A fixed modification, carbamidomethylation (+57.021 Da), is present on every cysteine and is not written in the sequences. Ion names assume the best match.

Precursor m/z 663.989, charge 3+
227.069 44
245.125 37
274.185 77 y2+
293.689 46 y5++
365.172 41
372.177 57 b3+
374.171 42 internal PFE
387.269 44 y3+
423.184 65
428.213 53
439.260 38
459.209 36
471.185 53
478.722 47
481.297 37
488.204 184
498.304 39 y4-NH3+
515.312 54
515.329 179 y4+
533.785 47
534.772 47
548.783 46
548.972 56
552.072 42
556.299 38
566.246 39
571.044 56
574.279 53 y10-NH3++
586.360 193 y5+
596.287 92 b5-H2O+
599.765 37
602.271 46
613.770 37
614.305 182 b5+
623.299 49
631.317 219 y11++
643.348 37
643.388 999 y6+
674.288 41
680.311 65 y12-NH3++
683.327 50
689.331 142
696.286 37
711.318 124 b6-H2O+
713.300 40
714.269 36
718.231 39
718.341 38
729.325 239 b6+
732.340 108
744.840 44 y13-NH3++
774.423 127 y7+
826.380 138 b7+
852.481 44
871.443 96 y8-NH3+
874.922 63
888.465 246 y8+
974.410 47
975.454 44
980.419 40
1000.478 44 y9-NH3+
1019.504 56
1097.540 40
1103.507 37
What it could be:
1. EIELEDPFENMGAQLVR | near certain
PTMs: none; Share of listed intensity explained: 61%; Bond coverage: 11 of 16; Measured neutral mass: 1988.945 Da

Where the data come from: The sample analysed here came from Akkermansia muciniphila ATCC BAA-835. Sample details: strain: ATCC BAA-835; treatment: monoculture; medium: BHI base medium; material: cell pellet; time: 24 h. Digestion protease: trypsin. The measurements were made on timsTOF Pro.